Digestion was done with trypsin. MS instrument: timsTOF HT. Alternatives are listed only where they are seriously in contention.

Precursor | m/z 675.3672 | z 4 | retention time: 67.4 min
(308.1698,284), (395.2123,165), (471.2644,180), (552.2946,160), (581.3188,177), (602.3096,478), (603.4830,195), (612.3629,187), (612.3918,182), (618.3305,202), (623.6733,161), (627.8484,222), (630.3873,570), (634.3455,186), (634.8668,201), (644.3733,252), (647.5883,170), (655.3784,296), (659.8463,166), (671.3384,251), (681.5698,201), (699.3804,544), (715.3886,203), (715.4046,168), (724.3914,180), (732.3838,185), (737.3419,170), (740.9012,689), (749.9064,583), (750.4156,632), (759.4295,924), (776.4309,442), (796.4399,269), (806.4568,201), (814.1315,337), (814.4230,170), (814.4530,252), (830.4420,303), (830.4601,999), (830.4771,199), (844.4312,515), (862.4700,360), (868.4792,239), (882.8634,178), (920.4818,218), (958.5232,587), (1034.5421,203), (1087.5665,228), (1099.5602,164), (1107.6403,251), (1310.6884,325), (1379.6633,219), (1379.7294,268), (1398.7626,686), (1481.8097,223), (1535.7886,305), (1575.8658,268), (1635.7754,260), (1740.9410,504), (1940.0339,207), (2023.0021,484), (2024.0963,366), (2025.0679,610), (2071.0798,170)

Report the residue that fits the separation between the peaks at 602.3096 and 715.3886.
The peaks are 113.0790 apart, matching leucine or isoleucine (L/I) with residue mass 113.0841.

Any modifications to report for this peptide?
No reportable modification.

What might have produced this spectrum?
GLHFFIEKPVTQTLEQAEEILQK
Match confidence: very high

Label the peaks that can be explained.
308.1698 is b3+ | 602.3096 is b5+ | 612.3629 is y5-H2O+ | 623.6733 is b16+++ | 630.3873 is y5+ | 699.3804 is b12++ | 715.3886 is b6+ | 740.9012 is b13-H2O++ | 749.9064 is b13++ | 759.4295 is y6+ | 806.4568 is b14++ | 830.4601 is y7+ | 844.4312 is b7+ | 862.4700 is b15-NH3++ | 958.5232 is y8+ | 1087.5665 is y9+ | 1099.5602 is b19++ | 1379.7294 is b12-H2O+ | 1740.9410 is b15+ | 1940.0339 is b17+

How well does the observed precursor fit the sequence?
The calculated value is m/z 675.3667, and the resulting error is +0.7 ppm.

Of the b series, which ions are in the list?
b3, b5, b6, b7, b12, b13, b14, b15, b16, b17 and b19.

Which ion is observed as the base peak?
m/z 830.4601 is labelled y7+, which refers to the last 7 residues (AEEILQK), charge 1+.

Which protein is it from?
Gfo/Idh/MocA family oxidoreductase (D1631_12555, A0A3M7TK47), residues 84 to 106; number of other genes with the same peptide: 1.